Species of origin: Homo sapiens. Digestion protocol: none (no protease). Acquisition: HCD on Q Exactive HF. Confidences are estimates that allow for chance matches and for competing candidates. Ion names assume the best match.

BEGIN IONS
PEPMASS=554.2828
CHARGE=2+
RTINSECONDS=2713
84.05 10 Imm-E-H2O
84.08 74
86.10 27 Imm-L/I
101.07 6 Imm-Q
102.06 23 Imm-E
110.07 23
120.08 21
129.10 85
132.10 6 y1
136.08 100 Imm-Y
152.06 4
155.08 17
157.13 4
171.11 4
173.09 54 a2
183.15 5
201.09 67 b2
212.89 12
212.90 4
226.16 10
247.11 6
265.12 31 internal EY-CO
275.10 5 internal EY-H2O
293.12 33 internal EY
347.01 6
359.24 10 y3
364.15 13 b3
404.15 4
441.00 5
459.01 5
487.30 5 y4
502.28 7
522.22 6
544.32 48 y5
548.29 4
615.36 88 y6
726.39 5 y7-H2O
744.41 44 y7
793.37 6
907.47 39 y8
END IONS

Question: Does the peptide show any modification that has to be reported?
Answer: None to report.

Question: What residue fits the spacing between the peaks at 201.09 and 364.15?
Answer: The peaks are 163.06 apart, matching tyrosine (Y) with residue mass 163.06.

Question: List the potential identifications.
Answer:
1. AEYEAGQARL	99%

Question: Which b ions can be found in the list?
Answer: b2 and b3.